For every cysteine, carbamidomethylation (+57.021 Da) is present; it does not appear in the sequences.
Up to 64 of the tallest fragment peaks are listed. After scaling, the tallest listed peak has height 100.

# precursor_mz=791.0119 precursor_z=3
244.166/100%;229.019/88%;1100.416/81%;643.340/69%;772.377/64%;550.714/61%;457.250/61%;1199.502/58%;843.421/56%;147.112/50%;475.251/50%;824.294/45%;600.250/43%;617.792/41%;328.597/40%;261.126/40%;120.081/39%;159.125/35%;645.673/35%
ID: SPHDEEEFEVEEAAEAQAEPK (confidence 90%)
Mass error: +0.1 ppm | Matched intensity: 63% | Bonds covered: 8 of 20 | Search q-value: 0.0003 | Cleavage: one end was not made by the enzyme | Order not shown by the fragments: S1-E7, F8-E9, E11-A13, A16-E19
Assignments:
mz,ion
147.112,y_1
244.166,y_2
643.340,y_6
772.377,y_7
843.421,y_8
824.294,b_7
1100.416,b_9
550.714,b_9^2
1199.502,b_10
600.250,b_10^2
120.081,imm. F

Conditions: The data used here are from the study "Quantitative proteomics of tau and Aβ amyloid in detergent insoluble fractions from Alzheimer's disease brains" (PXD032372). The origin of the sample is Homo sapiens. Sample details: material: frontal cortex; clinical group: Alzheimer's disease. Digestion of the proteins employed trypsin. MS2 spectra: HCD, acquired on Orbitrap Eclipse.